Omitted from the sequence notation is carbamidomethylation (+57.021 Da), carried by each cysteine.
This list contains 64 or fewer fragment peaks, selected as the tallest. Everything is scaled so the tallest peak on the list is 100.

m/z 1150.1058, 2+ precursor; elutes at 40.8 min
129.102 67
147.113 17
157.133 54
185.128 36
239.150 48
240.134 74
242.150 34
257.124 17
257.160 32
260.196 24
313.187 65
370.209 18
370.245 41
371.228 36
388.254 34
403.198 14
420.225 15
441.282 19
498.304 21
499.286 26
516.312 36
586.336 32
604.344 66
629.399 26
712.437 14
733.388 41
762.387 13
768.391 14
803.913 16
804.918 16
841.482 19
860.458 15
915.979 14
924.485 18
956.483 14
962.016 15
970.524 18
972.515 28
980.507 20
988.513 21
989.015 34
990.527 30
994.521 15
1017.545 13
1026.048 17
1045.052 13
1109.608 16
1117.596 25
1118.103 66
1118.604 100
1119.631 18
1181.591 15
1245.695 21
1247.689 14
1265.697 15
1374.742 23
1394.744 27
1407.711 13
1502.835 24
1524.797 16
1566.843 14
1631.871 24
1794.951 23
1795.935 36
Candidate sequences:
* ALQKYEKEKFEEM(ox)IQQIK, 99%
Modifications: oxidation on M13 | Elemental formula: C103H167N25O32S | Monoisotopic mass: 2298.1930 Da | Precursor error: +1.8 ppm | Explained intensity: 68%
Peak labels:
129.102	y1-H2O
147.113	y1
157.133	a2
185.128	b2
242.150	internal LQ
257.124	internal QQ
257.160	internal QK
260.196	y2
313.187	b3
370.209	internal IQQ
370.245	y3-H2O
371.228	y3-NH3
388.254	y3
420.225	internal QKY
441.282	b4
498.304	y4-H2O
499.286	y4-NH3
516.312	y4
586.336	b5-H2O
604.344	b5
629.399	y5
712.437	y6-CH4SO
733.388	b6
762.387	b12^2
841.482	y7-CH4SO
956.483	b15^2
970.524	y8-CH4SO
972.515	b8-H2O
990.527	b8
1117.596	y9-CH4SO
1118.103	parent-CH4SO^2
1118.604	b9
1181.591	y9
1247.689	b10-H2O
1265.697	b10
1394.744	b11
1566.843	y12
1631.871	y13-CH4SO

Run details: Organism of origin: Homo sapiens. Sample conditions: clinical group: histologically normal; time: fetal; material: ovary; extract: basic reversed-phase peptide fractionation; method: basic reversed-phase fractionation, LTQ Orbitrap Elite; fraction: 22. Proteolysis was carried out with trypsin. Fragmentation method: HCD.